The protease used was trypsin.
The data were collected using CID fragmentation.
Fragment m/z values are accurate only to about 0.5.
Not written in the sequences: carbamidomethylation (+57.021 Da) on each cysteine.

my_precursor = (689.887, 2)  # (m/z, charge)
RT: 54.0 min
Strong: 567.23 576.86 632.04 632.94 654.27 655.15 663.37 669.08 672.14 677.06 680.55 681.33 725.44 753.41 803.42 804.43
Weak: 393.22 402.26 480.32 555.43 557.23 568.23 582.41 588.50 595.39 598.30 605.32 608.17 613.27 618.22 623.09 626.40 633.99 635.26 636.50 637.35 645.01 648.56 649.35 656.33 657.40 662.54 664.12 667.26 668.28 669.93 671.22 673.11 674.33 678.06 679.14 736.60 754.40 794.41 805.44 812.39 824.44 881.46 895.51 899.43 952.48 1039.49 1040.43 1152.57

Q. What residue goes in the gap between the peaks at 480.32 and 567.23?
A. Subtraction gives 86.91, which matches the residue mass of serine (S) (87.03).

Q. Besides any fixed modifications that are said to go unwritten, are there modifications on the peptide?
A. Modifications to report: none.

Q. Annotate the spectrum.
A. y3 +FAR 393.22, y4 +S 480.32, y5 +S 567.23, y6 +S 654.27, y7 +V 753.41, y8 +A 824.44, y9 +A 895.51, y10 +G 952.48, y11 +S 1039.49, y12 +L 1152.57, y12(2+) 576.86, b6 555.43, b7 +A 626.40, b8 +V 725.44, b9 +S 812.39, b10 +S 899.43, b9-H2O 794.41, b10-H2O 881.46, p-H2O(2+) 680.55, y5 13C 568.23, y6 13C 655.15, y7 13C 754.40, y11 13C 1040.43

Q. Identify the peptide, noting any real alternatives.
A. IILSGAAVSSSFAR, 99%